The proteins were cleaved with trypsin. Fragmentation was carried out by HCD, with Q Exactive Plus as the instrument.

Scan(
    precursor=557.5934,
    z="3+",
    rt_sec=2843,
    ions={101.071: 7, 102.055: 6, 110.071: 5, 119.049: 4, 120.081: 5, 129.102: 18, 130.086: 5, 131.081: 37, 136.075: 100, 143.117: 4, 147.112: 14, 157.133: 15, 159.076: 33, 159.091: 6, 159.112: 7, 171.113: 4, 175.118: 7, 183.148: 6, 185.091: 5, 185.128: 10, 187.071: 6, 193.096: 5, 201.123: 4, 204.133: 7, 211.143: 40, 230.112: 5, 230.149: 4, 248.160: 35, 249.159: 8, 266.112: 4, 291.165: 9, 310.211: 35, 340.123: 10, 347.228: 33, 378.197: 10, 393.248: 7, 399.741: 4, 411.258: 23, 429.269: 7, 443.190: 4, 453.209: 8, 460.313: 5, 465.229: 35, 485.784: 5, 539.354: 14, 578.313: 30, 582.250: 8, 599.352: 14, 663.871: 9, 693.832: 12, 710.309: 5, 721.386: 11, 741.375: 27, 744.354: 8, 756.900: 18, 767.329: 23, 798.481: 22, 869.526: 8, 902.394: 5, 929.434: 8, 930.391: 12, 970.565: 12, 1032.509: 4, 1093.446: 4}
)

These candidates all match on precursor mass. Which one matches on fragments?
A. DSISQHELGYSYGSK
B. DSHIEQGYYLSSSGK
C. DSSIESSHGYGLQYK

Result: B, DSHIEQGYYLSSSGK. Matched b and y fragment ions: 2 for A, 14 for B and 1 for C.

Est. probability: 99%
What each peak is: [(147.112, "y1"), (204.133, "y2"), (291.165, "y3"), (378.197, "y4"), (465.229, "y5"), (578.313, "y6"), (741.375, "y7"), (340.123, "b3"), (453.209, "b4"), (582.250, "b5"), (710.309, "b6"), (767.329, "b7"), (930.391, "b8"), (1093.446, "b9"), (129.102, "y1-H2O"), (130.086, "y1-NH3"), (902.394, "a8"), (101.071, "imm Q"), (102.055, "imm E"), (110.071, "imm H"), (136.075, "imm Y")]